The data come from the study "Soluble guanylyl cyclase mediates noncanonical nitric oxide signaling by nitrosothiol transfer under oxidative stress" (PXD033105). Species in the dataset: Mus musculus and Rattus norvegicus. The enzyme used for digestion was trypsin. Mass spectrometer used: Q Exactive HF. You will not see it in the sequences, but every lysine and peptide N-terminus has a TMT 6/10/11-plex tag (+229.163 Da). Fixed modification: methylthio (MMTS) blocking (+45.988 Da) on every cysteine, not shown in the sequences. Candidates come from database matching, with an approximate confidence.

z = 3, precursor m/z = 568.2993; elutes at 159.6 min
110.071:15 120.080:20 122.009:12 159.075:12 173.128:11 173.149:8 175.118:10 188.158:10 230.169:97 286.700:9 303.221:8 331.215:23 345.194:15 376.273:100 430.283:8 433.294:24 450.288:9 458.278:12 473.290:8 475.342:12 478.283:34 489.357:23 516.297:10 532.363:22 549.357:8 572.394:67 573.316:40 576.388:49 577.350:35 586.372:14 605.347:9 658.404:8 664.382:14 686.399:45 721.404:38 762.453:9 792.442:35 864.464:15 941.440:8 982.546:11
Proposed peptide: TFVSGACDASIK, probability 0.99
Formula: C68[13C]8H125N15[15N]2O22S2; Monoisotopic mass: 1701.8836 Da; Matched intensity: 57%; Neutral mass: 1701.876 Da
Fragment matches: 376.273 -> y(1) +K, 489.357 -> y(2) +I, 576.388 -> y(3) +S, 762.453 -> y(5) +DA, 331.215 -> b(1) +T, 478.283 -> b(2) +F, 577.350 -> b(3) +V, 664.382 -> b(4) +S, 721.404 -> b(5) +G, 792.442 -> b(6) +A, 941.440 -> b(7) +C, 303.221 -> a(1), 450.288 -> a(2), 549.357 -> a(3), 159.075 -> AS internal, 120.080 -> imm(F), 230.169 -> cleaved tag